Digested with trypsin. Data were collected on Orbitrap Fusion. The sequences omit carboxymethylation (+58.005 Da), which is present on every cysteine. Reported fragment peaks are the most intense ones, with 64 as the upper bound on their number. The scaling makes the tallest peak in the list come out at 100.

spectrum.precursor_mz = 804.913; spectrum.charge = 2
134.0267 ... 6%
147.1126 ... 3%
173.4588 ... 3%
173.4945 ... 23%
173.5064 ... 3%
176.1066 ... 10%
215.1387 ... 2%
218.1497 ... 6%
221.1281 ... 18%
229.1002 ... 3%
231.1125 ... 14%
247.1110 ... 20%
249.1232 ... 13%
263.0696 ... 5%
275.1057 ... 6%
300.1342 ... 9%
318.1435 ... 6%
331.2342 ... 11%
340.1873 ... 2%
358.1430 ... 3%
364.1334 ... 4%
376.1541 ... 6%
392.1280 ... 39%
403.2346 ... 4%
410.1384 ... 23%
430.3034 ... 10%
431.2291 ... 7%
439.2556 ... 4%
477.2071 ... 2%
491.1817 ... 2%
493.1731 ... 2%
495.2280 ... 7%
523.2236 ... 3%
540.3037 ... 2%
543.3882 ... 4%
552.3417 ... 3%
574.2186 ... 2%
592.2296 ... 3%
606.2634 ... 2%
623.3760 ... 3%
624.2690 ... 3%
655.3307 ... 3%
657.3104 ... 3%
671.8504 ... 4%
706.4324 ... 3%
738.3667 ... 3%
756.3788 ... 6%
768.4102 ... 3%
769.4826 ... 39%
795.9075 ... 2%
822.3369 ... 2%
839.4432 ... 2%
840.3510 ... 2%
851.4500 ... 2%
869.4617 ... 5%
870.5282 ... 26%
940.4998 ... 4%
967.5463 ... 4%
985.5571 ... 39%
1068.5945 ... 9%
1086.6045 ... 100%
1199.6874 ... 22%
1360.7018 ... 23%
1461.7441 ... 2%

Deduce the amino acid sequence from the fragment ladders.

For precursor m/z 804.913 and charge 2+: neutral mass 1607.811 Da.

The y ions, taken from the C-terminus, build up from water plus a proton (19.018):
y1 147.1126: +128.0948 = K
y2 218.1497: +71.0371 = A
y3 331.2342: +113.0845 = L/I
y4 430.3034: +99.0692 = V
y5 543.3882: +113.0848 = L/I
y7 769.4826: +226.0944 = possibly E + P
y8 870.5282: +101.0456 = T
y9 985.5571: +115.0289 = D
y10 1086.6045: +101.0474 = T
y11 1199.6874: +113.0829 = L/I
y12 1360.7018: +161.0144 = C(+58.01)
y13 1461.7441: +101.0423 = T
Subtracting the last y ion from MH+: 147.07 = F

Reading from the N-terminal end, the b series starts at a proton (1.007):
b2 249.1232: +248.1159 = possibly F + T
b3 410.1384: +161.0152 = C(+58.01)
b4 523.2236: +113.0852 = L/I
b5 624.2690: +101.0454 = T
b7 840.3510: +216.0820 = possibly D + T, or E + S

Sequence with mass gaps: FTCLTDT(226.0944 Da)LVLAK. Each L may be isoleucine.

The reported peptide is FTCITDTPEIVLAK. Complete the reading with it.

The gap of 226.0944 is PE, calculated 226.095.
The peptide's calculated mass is 1607.812 Da.

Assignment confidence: 0.99
Peak identities: 147.1126 y1, 215.1387 IT internal, 218.1497 y2, 221.1281 a2, 231.1125 b2-H2O, 247.1110 CI-CO internal, 249.1232 b2, 263.0696 TC internal, 275.1057 CI internal, 331.2342 y3, 340.1873 PEI internal, 358.1430 TCI-H2O internal, 376.1541 TCI internal, 392.1280 b3-H2O, 410.1384 b3, 430.3034 y4, 439.2556 PEIV internal, 491.1817 CITD internal, 495.2280 a4, 523.2236 b4, 543.3882 y5, 552.3417 PEIVL internal, 606.2634 b5-H2O, 623.3760 PEIVLA internal, 624.2690 b5, 671.8504 y12-H2O++, 769.4826 y7, 795.9075 precursor-H2O++, 822.3369 b7-H2O, 840.3510 b7, 870.5282 y8, 967.5463 y9-H2O, 985.5571 y9, 1068.5945 y10-H2O, 1086.6045 y10, 1199.6874 y11, 1360.7018 y12, 1461.7441 y13